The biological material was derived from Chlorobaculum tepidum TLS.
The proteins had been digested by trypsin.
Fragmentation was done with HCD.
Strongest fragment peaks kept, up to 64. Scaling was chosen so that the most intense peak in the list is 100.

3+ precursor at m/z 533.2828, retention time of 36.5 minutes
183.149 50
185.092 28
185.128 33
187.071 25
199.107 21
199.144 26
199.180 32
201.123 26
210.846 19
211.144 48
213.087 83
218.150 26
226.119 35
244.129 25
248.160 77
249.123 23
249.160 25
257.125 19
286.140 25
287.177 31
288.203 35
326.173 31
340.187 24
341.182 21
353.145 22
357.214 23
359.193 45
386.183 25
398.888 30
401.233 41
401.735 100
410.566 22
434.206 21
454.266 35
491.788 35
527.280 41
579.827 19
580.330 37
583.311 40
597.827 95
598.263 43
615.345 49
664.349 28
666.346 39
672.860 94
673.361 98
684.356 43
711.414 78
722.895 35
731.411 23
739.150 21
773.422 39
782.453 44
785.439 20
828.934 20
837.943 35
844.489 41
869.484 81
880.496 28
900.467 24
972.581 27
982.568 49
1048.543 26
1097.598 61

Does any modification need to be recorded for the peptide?
The answer is no.

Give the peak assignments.
711.414: y6+
782.453: y7+
869.484: y8+
982.568: y9+
491.788: y9++
1097.598: y10+
597.827: y11++
257.125: b3+
244.129: y2-H2O+
386.183: b4-H2O+
598.263: b6-H2O+
527.280: p-H2O+++
326.173: PDL internal

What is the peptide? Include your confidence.
QGAFPDLSAPRPVDK
Confidence in the match: firm
Other possibilities: nothing close

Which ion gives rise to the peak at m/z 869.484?
Peak m/z 869.484 -> y8+: the last 8 residues (SAPRPVDK), charge 1+.

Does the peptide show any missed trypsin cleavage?
Missed sites: 0.